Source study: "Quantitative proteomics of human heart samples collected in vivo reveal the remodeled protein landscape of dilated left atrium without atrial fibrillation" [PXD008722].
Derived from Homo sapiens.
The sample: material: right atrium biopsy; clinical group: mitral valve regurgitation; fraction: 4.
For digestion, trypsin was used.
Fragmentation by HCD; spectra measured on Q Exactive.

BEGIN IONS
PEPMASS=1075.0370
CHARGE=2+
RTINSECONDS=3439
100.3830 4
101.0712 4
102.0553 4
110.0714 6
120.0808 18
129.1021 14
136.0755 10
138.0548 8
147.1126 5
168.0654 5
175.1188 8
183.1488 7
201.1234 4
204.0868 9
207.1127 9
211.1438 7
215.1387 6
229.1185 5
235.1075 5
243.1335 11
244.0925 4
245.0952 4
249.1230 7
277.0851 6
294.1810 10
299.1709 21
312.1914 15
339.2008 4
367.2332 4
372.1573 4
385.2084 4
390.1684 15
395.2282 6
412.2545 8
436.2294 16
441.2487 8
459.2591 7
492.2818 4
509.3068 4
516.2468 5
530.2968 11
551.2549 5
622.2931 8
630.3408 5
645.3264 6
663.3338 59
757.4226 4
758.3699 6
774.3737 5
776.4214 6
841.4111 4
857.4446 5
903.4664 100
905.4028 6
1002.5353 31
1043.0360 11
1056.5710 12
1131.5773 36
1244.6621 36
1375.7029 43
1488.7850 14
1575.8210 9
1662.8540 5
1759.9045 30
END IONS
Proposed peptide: LEM[Oxidation]PSSLMLEVPALADFNR
Conf.: 99%
Modified residues: oxidation on M3; From protein: Dystrophin (DMD, P11532); Position in protein: 2459-2477; Taxon: Homo sapiens; Precursor neutral mass: 2148.059 Da
Peak annotations: y1 at 175.1188; y3 at 436.2294; y4 at 551.2549; y5 at 622.2931; y8 at 903.4664; y9 at 1002.5353; y10 at 1131.5773; y11 at 1244.6621; y12 at 1375.7029; y13 at 1488.7850; y14 at 1575.8210; y15 at 1662.8540; y16 at 1759.9045; b2 at 243.1335; b3 at 390.1684; b7 at 774.3737; b8 at 905.4028; b3-H2O at 372.1573; b8-CH4SO at 841.4111; a2 at 215.1387; parent-CH4SO++ at 1043.0360; int SL at 201.1234; int EV at 229.1185; int M[Oxidation]P at 245.0952; int EM[Oxidation] at 277.0851; int PSSL at 385.2084; int PSSLM at 516.2468; immonium E at 102.0553; immonium F at 120.0808